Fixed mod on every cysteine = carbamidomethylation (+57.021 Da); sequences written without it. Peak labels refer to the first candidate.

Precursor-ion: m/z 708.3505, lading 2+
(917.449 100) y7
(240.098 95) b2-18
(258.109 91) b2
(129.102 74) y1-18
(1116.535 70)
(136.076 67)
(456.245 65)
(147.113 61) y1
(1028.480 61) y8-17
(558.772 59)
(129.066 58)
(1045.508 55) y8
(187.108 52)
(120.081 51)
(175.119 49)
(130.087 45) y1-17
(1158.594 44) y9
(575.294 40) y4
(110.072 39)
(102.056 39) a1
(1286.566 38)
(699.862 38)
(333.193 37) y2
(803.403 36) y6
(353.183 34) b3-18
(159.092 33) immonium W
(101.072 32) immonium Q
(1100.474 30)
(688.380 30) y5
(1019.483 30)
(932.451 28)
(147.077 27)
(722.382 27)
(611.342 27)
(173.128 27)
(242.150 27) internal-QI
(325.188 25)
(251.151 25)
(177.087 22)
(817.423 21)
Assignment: Q[+0.9840]QIQNDLNQWK
Confidence: 60%
Not ruled out: QQ[+0.9840]IQNDLNQWK, probability 35%
These differ only in where the modification sits.
From protein: Desmoplakin (DSP, P15924); Position in protein: 1858-1868

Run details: The sample analysed here came from Homo sapiens. Conditions of this sample: material: stimulated saliva; extract: LysC and trypsin digest; method: nano-LC C18 reversed phase, Q Exactive HF, top12 DDA HCD. Protease for the digest: trypsin. MS2 fragmentation method: HCD.